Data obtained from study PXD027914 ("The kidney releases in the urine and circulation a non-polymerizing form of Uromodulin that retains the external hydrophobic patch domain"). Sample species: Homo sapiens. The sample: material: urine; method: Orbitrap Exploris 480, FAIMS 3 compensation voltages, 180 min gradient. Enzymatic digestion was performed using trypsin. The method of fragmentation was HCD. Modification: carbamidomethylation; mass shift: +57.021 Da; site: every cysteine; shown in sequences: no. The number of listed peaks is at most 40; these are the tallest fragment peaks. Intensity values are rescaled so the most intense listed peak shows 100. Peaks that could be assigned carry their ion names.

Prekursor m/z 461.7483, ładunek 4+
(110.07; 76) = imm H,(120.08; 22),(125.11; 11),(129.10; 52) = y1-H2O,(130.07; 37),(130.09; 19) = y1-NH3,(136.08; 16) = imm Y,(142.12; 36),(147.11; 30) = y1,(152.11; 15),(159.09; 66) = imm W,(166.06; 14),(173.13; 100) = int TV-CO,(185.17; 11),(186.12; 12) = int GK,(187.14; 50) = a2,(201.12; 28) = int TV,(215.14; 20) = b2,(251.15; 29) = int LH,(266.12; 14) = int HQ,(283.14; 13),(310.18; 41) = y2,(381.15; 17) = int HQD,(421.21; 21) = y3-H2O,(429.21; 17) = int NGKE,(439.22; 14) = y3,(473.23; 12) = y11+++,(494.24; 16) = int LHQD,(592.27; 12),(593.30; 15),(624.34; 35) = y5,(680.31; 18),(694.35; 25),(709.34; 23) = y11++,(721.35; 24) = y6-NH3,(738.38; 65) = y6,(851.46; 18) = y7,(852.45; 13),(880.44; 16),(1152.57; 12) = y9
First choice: LTVLHQDWLNGKEYK, high, 99%
Monoisotopic mass: 1842.9628 Da
Precursor error: +0.7 ppm
Share of listed intensity explained: 76%
Observed mass: 1842.964 Da
Termini: one end was not made by the enzyme